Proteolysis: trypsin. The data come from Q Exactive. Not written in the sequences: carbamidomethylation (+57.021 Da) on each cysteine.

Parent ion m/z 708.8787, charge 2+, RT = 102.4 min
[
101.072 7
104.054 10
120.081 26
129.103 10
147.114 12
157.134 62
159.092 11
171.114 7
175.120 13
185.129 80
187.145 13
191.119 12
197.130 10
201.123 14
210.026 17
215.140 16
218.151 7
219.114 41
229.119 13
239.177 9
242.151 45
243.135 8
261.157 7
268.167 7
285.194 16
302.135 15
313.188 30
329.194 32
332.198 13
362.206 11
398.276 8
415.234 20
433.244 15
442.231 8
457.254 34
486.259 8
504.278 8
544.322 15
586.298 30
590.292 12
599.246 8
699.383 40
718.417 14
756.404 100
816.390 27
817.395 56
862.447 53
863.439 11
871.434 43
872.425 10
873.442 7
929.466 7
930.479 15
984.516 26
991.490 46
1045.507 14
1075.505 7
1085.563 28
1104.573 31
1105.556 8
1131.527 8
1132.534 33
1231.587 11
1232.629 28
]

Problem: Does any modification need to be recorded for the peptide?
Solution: No, there is none to report.

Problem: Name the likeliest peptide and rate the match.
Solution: {"ALGALEYLEGAPGR": 0.99}

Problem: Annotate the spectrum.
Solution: 185.129 = b2 | 157.134 = a2 | 862.447 = y8 | 991.490 = y9 | 242.151 = b3 | 699.383 = y7 | 457.254 = y5 | 329.194 = y3 | 1104.573 = y10 | 313.188 = b4 | 586.298 = y6 | 1232.629 = y12 | 285.194 = a4 | 175.120 = y1

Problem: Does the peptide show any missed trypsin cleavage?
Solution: Missed sites: 0.

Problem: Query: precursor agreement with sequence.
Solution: The m/z calculates to 708.8777, so the error is +1.4 ppm.